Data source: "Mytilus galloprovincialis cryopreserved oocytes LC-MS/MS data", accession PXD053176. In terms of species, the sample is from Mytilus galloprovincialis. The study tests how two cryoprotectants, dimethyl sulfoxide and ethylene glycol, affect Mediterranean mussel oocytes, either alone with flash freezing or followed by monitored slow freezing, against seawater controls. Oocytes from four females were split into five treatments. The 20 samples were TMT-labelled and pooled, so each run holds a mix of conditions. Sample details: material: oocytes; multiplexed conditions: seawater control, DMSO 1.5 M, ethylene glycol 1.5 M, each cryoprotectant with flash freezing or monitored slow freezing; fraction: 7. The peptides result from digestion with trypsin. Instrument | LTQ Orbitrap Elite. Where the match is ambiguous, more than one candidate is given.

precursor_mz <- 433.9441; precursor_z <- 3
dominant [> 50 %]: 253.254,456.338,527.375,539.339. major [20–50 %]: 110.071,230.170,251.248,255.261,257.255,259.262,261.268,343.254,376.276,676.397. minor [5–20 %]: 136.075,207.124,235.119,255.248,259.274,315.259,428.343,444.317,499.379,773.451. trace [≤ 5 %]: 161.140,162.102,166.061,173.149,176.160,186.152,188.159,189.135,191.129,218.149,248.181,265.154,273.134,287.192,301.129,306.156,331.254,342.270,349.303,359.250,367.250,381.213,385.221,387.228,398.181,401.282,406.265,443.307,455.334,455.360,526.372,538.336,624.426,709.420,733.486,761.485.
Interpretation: [+229.1629]-LLAPHYK[+229.1629] (99%)
Mods: a TMT 6/10/11-plex tag on the N-terminus and a TMT 6/10/11-plex tag on K7 | Chemical formula: C57[13C]8H104N12[15N]2O13 | Precursor mass error: -0.9 ppm | Share of listed intensity explained: 63% | Cleavages seen: 6 of 6 | Order taken from the database: none
Peak assignments: 527.375 (b3), 456.338 (b2), 539.339 (y2), 343.254 (b1), 230.170 (whole tag), 376.276 (y1), 676.397 (y3), 110.071 (imm. H), 315.259 (a1), 499.379 (a3), 428.343 (a2), 235.119 (internal-PH), 773.451 (y4), 207.124 (internal-PH-CO), 136.075 (imm. Y), 273.134 (internal-HY-CO), 301.129 (internal-HY), 624.426 (b4), 387.228 (y4(2+)), 761.485 (b5), 359.250 (y1-NH3), 398.181 (internal-PHY), 733.486 (a5), 306.156 (internal-APH)